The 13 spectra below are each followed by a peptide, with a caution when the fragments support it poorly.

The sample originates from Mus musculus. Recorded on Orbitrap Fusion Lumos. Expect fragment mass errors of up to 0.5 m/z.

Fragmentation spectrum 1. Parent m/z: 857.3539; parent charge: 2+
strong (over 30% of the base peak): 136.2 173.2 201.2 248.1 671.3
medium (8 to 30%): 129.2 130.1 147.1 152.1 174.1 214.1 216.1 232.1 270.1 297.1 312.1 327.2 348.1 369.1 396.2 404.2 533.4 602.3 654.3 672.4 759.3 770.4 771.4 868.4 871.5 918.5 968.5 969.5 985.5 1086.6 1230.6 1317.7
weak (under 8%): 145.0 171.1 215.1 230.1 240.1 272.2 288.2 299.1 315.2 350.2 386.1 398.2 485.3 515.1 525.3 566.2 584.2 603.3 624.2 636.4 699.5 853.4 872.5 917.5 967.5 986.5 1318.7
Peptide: SLSGSTNTVS(ph)S(ph)EGVTK (prob. 30%) / SLSGSTNT(ph)VSS(ph)EGVTK (prob. 30%) / SLSGST(ph)NTVSS(ph)EGVTK (prob. 10%) / SLSGS(ph)TNTVSS(ph)EGVTK (prob. 10%)
Positional isomers that this scan does not fully resolve.
Labelled peaks (first sequence):
147.1  y1
248.1  y2
201.2  b2
288.2  b3
129.2  y1-H2O
230.1  y2-H2O
602.3  y6-H3PO4
868.4  y8-H3PO4
485.3  y9-H3PO4 2+
525.3  y9-H2O 2+
636.4  y12-H3PO4 2+
270.1  b3-H2O
327.2  b4-H2O
173.2  a2
404.2  y4 or a5
533.4  y5 or b6
603.3  y6-H3PO4 13C

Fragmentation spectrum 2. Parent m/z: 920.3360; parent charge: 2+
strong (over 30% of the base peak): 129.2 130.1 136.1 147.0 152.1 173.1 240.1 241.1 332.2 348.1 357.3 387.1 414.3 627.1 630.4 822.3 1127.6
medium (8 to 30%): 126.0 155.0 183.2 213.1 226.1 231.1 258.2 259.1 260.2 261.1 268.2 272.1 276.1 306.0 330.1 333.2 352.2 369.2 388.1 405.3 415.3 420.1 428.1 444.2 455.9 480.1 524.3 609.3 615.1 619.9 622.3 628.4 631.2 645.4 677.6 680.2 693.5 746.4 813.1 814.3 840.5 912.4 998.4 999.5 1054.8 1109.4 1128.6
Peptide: unidentified

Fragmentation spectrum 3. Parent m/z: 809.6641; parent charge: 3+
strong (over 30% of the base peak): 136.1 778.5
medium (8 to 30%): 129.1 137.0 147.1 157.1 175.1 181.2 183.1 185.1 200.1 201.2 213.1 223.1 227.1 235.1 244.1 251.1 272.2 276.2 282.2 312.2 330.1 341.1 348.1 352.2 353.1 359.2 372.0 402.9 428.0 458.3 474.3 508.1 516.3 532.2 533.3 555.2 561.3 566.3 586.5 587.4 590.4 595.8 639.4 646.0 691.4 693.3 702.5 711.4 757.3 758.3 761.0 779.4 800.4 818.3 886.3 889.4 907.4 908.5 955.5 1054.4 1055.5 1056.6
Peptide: not identified

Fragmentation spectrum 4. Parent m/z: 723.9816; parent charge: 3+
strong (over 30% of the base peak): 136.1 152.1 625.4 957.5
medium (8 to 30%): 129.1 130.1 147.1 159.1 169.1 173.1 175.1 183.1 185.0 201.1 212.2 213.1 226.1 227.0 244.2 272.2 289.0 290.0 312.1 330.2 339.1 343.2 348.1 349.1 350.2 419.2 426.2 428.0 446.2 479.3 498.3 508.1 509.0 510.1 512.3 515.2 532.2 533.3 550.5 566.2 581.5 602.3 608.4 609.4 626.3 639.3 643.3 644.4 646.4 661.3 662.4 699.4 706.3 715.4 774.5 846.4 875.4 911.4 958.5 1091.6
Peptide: EASS(ph)PSSANPASETLQSPSSR (prob. 55%) / EAS(ph)SPSSANPASETLQSPSSR (prob. 15%) / EASSPS(ph)SANPASETLQSPSSR (prob. 10%) / EASSPSS(ph)ANPASETLQSPSSR (prob. 10%)
Positional isomers that this scan does not fully resolve.
Labelled peaks (first sequence):
175.1  y1
446.2  y4
533.3  y5
661.3  y6
774.5  y7
875.4  y8
1091.6  y10
201.1  b2
244.2  y2-H2O
183.1  b2-H2O
699.4  b8-H3PO4
706.3  b15-H3PO4 2+
173.1  a2
639.3  b6 or b13-H2O 2+
911.4  b9 or b18 2+
662.4  y6 13C

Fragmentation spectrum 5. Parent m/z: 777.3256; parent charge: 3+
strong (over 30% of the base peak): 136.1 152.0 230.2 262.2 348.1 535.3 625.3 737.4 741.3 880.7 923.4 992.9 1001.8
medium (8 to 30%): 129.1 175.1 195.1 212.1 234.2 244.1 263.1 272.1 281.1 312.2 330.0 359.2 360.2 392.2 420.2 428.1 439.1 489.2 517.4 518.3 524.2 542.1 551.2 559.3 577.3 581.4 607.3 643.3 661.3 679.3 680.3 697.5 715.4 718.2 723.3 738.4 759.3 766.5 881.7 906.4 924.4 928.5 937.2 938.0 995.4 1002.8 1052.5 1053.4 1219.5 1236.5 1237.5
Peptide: no confident match

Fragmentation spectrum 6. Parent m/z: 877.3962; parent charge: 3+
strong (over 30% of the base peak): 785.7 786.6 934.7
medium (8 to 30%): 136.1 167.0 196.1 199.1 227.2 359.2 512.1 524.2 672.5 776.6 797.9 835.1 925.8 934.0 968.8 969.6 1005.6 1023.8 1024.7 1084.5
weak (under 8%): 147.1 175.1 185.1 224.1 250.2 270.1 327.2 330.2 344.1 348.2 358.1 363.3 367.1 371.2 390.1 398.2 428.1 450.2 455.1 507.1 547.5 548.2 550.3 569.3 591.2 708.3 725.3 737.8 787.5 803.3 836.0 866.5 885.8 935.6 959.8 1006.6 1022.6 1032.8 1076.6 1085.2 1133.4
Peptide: TS(ph)PCQS(ph)PTVPEYSAPSLPIRPSR (prob. 80%) / T(ph)SPCQS(ph)PTVPEYSAPSLPIRPSR (prob. 15%)
Positional isomers that this scan does not fully resolve.
Labelled peaks (first sequence):
175.1  y1
359.2  y3
725.3  y6
363.3  y6 2+
1022.6  y9
512.1  y9 2+
547.5  y10 2+
672.5  y12 2+
785.7  y14 2+
524.2  y14 3+
835.1  y15 2+
885.8  y16 2+
934.0  y17 2+
1005.6  y9-NH3
1076.6  y10-NH3
776.6  y14-H2O 2+
968.8  y18-H3PO4 2+
1032.8  y19-H3PO4 2+
1084.5  y20-H3PO4 2+
348.2  b3-H2O
371.2  b4-H3PO4
925.8  y8 or y17-NH3 2+
136.1  imm(Y)

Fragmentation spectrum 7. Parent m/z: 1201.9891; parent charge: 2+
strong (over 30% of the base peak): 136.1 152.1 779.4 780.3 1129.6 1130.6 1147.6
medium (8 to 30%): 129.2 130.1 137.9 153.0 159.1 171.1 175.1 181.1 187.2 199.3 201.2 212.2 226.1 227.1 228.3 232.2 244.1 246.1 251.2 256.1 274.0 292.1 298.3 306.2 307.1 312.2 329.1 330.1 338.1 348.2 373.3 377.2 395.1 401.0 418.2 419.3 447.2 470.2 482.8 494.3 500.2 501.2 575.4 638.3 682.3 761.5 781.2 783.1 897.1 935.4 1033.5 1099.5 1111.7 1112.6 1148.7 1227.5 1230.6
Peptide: no peptide assigned

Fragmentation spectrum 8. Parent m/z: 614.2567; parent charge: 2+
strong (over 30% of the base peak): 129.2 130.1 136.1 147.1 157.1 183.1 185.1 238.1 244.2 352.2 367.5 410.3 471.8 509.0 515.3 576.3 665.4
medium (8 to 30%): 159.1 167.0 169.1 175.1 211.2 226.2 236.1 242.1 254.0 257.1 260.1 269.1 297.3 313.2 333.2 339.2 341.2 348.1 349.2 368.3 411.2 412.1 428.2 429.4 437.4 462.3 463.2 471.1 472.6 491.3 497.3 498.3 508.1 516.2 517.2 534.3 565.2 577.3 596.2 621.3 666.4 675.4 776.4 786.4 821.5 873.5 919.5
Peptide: LPSS(ph)PASPS(ph)PK (prob. 40%) / LPS(ph)SPASPS(ph)PK (prob. 35%) / LPS(ph)S(ph)PASPSPK (prob. 5%) / LPSS(ph)PAS(ph)PSPK (prob. 5%)
Positional isomers that this scan does not fully resolve.
Labelled peaks (first sequence):
147.1  y1
244.2  y2
508.1  y4
211.2  b2
129.2  y1-H2O
226.2  y2-H2O
313.2  y3-H3PO4
410.3  y4-H3PO4
497.3  y5-H3PO4
665.4  y7-H3PO4
919.5  y9-H3PO4
183.1  a2
509.0  y10-H3PO4 2+ or y9 2+

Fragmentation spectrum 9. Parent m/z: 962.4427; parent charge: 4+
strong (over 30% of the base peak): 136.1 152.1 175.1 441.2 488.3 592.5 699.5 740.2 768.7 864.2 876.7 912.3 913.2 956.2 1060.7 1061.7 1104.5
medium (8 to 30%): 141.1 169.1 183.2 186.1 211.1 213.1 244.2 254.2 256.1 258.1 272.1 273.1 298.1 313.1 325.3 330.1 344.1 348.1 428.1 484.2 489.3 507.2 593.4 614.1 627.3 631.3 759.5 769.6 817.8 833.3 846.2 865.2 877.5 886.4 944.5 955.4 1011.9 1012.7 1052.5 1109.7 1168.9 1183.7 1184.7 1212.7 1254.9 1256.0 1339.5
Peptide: unknown

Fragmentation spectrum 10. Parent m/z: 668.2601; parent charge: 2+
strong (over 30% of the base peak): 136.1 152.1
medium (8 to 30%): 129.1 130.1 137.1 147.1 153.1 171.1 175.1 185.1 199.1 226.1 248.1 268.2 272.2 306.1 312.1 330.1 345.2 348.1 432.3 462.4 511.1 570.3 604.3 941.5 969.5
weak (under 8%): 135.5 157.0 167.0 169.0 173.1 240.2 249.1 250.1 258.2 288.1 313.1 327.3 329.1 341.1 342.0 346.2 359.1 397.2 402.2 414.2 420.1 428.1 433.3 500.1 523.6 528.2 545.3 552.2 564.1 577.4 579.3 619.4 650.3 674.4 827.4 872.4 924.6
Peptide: TPS(ph)S(ph)EEISPTK (prob. 75%) / T(ph)PSS(ph)EEISPTK (prob. 15%) / T(ph)PS(ph)SEEISPTK (prob. 5%)
Positional isomers that this scan does not fully resolve.
Labelled peaks (first sequence):
147.1  y1
248.1  y2
345.2  y3
432.3  y4
545.3  y5
674.4  y6
402.2  y7 2+
199.1  b2
129.1  y1-H2O
327.3  y3-H2O
414.2  y4-H2O
872.4  y8-H3PO4
268.2  b3-H3PO4
348.1  b3-H2O
564.1  b5-H3PO4
171.1  a2
433.3  y4 13C

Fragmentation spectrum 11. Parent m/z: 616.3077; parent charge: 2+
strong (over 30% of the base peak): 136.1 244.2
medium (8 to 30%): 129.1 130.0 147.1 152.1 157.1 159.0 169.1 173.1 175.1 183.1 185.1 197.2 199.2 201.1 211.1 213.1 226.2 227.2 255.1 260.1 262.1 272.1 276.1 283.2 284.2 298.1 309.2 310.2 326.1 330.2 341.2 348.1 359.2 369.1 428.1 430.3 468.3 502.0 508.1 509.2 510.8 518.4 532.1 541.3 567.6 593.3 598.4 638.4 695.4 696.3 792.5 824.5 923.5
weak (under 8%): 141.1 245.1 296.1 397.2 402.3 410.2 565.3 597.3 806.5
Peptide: IPVEGPLS(ph)PSR (prob. 98%)
Labelled peaks:
175.1  y1
262.1  y2
359.2  y3
397.2  y7 2+
211.1  b2
593.3  b6
157.1  y1-H2O
244.2  y2-H2O
341.2  y3-H2O
428.1  y4-H3PO4
541.3  y5-H3PO4
638.4  y6-H3PO4
695.4  y7-H3PO4
824.5  y8-H3PO4
923.5  y9-H3PO4
183.1  a2
565.3  a6
696.3  y7-H3PO4 13C

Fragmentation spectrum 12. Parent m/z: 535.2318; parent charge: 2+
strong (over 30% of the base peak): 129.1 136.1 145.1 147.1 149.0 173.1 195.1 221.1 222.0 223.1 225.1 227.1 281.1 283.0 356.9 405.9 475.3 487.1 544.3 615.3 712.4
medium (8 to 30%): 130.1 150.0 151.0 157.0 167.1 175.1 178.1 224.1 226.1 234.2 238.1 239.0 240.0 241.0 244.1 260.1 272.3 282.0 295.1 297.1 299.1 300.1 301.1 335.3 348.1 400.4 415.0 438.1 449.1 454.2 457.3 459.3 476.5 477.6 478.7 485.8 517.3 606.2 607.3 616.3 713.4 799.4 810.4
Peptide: TASPAS(ph)PSGSK (prob. 98%)
Labelled peaks:
147.1  y1
234.2  y2
475.3  y5
238.1  y5 2+
810.4  y8
405.9  y8 2+
173.1  b2
260.1  b3
129.1  y1-H2O
457.3  y5-H2O
544.3  y6-H3PO4
615.3  y7-H3PO4
712.4  y8-H3PO4
799.4  y9-H3PO4
145.1  a2
476.5  y5 13C

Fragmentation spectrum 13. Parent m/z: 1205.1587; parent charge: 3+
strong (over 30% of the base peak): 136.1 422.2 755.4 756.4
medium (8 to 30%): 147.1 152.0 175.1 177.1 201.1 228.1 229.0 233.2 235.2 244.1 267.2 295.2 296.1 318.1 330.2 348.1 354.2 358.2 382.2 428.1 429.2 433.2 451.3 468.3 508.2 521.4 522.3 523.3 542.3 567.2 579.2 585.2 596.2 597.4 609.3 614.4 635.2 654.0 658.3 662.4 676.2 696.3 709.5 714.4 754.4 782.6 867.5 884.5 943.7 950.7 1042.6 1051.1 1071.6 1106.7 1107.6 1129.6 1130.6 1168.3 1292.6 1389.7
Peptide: no reliable match